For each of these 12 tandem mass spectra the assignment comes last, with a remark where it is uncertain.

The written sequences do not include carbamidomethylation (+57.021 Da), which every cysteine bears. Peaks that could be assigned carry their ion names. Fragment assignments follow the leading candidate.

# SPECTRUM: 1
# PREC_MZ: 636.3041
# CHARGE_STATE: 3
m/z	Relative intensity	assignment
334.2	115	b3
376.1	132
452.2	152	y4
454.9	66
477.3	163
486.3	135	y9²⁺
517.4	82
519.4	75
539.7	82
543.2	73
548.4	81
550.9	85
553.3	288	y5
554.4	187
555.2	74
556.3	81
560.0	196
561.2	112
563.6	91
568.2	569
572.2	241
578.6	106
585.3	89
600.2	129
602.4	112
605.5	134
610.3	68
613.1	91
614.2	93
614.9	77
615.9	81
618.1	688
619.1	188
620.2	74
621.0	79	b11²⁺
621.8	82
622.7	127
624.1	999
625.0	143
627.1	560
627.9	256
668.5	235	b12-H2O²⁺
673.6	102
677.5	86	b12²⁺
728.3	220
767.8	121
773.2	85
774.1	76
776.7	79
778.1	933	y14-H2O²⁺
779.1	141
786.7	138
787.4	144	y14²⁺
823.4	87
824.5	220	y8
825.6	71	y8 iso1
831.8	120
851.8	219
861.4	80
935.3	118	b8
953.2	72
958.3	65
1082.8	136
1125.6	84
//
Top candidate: ADFPEDFLFGTITSSMK at M+1 (almost certain, 99%)
PTMs: none
Explained intensity: 24%
Bond coverage: 6 of 16
Protein match: Beta-glucosidase (KP509_04G111200, A0A8T2V445)
Order taken from the database: A1-F3, P4-L8, G10-T11, S14-K17

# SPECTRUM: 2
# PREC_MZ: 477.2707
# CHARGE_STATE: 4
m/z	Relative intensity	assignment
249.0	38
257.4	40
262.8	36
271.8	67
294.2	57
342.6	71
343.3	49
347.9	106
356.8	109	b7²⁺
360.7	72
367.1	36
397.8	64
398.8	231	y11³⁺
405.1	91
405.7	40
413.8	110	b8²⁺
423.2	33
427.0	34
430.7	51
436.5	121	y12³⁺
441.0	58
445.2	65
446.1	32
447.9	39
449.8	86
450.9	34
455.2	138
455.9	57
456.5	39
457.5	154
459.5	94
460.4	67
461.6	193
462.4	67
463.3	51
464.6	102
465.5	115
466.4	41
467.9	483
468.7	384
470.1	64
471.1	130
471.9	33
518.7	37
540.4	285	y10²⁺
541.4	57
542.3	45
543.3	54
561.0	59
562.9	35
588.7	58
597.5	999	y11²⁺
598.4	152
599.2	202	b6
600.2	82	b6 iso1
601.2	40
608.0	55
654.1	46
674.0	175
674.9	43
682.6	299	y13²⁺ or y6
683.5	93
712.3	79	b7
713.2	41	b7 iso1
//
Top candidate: KPNTTGLNLNAVGVELHK at M+1 (almost certain, 99%)
PTMs: none
Explained intensity: 37%
Bond coverage: 3 of 17
Protein match: GRase (KP509_22G081700, A0A8T2SA43)
Order taken from the database: K1-G6, L9-K18

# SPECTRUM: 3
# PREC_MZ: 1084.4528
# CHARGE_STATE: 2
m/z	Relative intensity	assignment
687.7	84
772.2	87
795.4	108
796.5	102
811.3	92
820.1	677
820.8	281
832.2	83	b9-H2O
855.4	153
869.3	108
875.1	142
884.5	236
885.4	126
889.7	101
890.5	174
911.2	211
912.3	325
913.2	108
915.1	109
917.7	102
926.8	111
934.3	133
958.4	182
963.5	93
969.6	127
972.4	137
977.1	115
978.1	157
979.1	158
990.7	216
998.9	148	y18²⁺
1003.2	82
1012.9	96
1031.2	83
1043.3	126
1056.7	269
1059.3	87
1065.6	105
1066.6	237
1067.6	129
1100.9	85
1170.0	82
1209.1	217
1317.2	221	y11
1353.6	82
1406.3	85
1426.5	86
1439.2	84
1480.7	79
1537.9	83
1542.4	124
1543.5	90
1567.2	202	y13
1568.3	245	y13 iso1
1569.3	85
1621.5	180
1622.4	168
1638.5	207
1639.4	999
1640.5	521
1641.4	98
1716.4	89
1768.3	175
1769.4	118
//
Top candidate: GIGDGTVSYGM[Oxidation]DDSDDIFMR at M+1 (about even, 60%); else GIGDGTVSYGMDDSDDIFM[Oxidation]R at M+1 (less likely, 10%)
Positional isomers that this scan does not fully resolve.

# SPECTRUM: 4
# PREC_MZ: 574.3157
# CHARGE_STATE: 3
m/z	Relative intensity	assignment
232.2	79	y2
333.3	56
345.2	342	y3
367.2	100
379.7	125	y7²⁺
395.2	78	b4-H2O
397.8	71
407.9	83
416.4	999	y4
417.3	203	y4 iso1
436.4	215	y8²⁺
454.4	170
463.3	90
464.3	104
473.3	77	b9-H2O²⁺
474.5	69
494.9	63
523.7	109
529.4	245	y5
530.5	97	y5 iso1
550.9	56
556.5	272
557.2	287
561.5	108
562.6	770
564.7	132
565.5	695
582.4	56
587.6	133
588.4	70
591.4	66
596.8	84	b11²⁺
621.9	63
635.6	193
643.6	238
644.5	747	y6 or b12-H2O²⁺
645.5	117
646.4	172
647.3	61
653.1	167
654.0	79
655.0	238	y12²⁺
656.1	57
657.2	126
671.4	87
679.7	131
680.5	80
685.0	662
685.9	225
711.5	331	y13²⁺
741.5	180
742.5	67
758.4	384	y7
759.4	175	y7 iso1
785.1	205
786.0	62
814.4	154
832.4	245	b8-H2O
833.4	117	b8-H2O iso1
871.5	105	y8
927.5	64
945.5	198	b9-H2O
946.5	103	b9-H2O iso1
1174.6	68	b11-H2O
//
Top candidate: EGIIQHATINN[Deamidated]LAIGR (more likely than not, 70%); else EGIIQHATIN[Deamidated]NLAIGR (less likely, 30%)
Positional isomers that this scan does not fully resolve.
Protein match: thioredoxin-dependent peroxiredoxin (KP509_26G053500, A0A8T2RKZ8)

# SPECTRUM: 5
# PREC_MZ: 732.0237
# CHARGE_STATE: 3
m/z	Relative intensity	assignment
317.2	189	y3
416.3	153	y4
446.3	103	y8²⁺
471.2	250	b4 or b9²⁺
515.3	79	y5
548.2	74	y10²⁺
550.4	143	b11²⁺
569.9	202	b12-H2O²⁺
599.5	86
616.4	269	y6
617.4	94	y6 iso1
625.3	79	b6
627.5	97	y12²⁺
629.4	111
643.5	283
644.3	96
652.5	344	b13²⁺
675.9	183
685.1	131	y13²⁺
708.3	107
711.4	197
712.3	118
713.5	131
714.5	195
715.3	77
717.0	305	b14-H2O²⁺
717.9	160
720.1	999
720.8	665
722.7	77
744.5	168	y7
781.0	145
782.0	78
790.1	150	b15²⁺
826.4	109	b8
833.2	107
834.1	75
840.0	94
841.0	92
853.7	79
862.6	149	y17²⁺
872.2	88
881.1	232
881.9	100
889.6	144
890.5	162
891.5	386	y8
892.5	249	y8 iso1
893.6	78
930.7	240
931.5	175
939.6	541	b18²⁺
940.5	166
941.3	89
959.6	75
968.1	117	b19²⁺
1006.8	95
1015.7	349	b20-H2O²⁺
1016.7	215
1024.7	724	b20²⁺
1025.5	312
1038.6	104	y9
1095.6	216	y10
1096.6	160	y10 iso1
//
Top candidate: HADFPGSNN[Deamidated]GTGFFQTVVGLK (highly likely, 95%)
PTMs: deamidation on N9
Explained intensity: 48%
Bond coverage: 14 of 20
Protein match: Phosphoribulokinase (KP509_37G044300, A0A8T2Q8H4)
Order taken from the database: H1-F4, P5-G6, S7-N8, G10-T11

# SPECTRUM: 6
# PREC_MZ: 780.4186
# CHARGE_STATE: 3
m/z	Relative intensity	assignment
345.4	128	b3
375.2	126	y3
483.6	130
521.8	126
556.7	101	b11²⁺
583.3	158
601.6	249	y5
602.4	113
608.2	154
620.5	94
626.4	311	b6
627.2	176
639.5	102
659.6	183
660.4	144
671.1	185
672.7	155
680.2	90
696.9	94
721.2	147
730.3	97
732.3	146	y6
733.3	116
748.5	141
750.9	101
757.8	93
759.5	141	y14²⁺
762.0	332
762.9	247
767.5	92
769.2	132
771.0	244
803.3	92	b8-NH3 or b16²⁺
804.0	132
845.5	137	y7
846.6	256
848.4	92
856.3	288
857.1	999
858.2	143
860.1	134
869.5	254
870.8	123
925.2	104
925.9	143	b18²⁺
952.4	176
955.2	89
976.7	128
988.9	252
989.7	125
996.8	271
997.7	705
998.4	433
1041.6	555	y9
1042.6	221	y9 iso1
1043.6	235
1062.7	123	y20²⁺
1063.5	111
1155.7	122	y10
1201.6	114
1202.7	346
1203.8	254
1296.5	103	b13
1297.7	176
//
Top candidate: VNMPPSPPGFSANPVIMLLDLK at M+2 (highly likely, 90%)
PTMs: none
Explained intensity: 22%
Bond coverage: 12 of 21
Order taken from the database: V1-N2, P4-S6, G9-S11, P14-V15, D20-K22

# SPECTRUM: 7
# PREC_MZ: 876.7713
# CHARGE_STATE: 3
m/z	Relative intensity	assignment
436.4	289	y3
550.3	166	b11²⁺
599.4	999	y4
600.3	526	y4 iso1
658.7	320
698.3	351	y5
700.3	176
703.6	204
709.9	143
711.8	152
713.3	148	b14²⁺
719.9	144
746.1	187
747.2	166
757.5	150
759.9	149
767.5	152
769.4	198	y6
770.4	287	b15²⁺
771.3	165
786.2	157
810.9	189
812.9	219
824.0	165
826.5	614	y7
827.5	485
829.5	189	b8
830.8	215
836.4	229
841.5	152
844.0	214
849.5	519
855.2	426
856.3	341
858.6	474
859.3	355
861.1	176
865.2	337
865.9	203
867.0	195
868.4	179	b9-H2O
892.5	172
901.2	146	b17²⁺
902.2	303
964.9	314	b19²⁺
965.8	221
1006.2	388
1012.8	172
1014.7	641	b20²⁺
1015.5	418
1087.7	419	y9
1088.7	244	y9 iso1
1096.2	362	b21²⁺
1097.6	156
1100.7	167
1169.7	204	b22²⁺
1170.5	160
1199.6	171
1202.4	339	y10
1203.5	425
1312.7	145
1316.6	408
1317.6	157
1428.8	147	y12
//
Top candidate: VKEETGGQGVNVILDNM[Oxidation]GAVYFNR at M+2 (almost certain, 98%)
PTMs: oxidation on M17
Explained intensity: 39%
Bond coverage: 11 of 23
Protein match: Enoyl reductase (ER) domain-containing protein (KP509_11G084200, A0A8T2TWP8)
Order taken from the database: V1-Q8, G9-N11, N16-M17, N23-R24

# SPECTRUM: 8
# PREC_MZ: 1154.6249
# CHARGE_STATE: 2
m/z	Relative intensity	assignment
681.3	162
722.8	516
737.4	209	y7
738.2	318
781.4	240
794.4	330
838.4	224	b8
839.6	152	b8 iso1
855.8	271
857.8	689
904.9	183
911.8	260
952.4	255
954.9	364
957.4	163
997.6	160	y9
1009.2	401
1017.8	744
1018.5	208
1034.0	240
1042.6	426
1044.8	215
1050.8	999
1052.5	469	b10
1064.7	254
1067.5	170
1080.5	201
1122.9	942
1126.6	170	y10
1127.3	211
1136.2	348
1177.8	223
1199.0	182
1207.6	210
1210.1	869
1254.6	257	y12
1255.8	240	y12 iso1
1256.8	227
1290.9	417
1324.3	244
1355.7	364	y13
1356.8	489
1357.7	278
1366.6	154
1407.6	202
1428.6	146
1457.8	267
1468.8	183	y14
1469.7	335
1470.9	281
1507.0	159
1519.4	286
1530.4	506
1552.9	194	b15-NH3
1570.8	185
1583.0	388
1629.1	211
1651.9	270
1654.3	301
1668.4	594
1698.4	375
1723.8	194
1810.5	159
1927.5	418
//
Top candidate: ALLQDIAIITGAEFIASDLGM[Oxidation]K at M+2 (more likely than not, 75%)

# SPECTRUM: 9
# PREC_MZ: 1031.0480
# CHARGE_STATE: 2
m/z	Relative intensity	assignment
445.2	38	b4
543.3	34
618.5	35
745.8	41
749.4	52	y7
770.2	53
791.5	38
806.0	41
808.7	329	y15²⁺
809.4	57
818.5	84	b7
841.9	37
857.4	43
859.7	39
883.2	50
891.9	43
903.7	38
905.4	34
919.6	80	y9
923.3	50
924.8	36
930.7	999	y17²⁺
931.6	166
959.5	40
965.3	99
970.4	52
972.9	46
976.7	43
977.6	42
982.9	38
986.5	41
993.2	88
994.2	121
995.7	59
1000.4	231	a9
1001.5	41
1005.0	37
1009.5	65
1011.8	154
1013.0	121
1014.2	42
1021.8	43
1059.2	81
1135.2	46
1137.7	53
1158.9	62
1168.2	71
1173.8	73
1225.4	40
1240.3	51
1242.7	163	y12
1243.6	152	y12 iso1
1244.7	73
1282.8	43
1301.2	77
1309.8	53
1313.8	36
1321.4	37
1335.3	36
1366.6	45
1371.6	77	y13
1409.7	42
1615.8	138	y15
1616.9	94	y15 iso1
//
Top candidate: SLPFPFEPILGLDGTGPFR at M+1 (more likely than not, 75%)

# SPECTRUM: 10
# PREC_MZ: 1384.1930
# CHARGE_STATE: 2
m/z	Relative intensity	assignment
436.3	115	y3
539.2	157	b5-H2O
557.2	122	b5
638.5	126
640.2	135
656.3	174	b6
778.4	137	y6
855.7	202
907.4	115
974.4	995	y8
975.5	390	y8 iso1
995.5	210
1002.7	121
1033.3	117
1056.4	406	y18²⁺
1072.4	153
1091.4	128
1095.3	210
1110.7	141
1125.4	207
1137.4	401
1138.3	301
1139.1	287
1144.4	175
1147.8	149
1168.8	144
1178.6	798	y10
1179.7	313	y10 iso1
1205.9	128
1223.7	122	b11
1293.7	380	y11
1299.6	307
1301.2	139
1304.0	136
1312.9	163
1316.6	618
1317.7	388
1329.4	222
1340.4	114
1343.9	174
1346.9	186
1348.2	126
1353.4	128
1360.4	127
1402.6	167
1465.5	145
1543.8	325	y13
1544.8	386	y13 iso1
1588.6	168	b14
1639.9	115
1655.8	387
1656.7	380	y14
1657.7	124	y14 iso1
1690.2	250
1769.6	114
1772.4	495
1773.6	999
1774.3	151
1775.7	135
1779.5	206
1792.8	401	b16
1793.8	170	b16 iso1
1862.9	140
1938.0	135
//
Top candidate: LGWTVVPDELLYSDGFPVINDFNR at M+1 (highly likely, 90%)
PTMs: none
Explained intensity: 38%
Bond coverage: 9 of 23
Protein match: Aminotransferase class I/classII large domain-containing protein (KP509_13G050800, A0A8T2TFE8)
Order taken from the database: L1-V5, P7-L10, Y12-S13, G15-F16, P17-V18, I19-D21, F22-R24

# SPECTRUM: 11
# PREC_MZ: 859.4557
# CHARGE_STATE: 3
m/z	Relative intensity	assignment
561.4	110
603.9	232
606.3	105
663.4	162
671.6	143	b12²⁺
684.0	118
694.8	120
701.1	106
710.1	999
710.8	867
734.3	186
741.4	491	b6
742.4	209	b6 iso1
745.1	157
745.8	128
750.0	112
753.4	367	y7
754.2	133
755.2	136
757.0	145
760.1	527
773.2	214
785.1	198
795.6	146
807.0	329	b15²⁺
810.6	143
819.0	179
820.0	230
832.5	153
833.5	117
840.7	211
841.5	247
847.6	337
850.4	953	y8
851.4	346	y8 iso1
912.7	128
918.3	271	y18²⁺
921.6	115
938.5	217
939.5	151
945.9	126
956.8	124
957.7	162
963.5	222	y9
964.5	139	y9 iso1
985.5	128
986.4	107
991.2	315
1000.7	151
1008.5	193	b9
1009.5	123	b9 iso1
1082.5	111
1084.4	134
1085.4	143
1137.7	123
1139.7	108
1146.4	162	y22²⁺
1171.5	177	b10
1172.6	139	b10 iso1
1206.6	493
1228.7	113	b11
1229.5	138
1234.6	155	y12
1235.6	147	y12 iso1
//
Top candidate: HFQTNIPGIYGIGDVIPGPMLAHK at M+1 (almost certain, 99%)
PTMs: none
Explained intensity: 33%
Bond coverage: 9 of 23
Protein match: Dihydrolipoyl dehydrogenase (KP509_15G030200, A0A8T2T6V8)
Order taken from the database: H1-F2, Q3-I6, P7-I9, G13-V15, G18-K24

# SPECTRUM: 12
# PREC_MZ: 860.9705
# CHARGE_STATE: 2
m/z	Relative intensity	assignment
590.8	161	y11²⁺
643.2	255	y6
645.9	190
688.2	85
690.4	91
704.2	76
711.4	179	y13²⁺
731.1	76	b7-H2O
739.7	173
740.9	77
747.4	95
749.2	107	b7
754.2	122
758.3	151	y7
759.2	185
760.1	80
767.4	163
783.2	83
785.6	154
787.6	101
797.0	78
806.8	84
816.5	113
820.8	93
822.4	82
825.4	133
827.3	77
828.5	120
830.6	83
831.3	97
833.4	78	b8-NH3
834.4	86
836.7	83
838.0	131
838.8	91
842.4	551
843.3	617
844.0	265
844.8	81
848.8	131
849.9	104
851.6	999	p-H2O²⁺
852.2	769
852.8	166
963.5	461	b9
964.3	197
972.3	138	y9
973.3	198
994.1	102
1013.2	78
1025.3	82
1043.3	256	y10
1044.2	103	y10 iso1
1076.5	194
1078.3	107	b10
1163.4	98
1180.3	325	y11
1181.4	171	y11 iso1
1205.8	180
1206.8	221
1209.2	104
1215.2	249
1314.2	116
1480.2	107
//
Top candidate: EGIIQHATIN[Deamidated]NLAIGR (more likely than not, 65%)

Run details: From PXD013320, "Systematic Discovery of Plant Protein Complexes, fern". The analysed material came from Ceratopteris richardii. Native protein complexes of fern (Ceratopteris richardii) frond extract were separated by size exclusion chromatography to profile co-fractionating proteins. Runs are consecutive fractions of a single separation, with no treatment comparison. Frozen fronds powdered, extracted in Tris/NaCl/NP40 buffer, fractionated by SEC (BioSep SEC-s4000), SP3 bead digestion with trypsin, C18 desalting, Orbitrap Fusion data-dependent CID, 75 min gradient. Proteins were cut into peptides with trypsin. Tandem mass spectra were obtained on Orbitrap Fusion. Expect fragment mass errors of up to 0.5 m/z.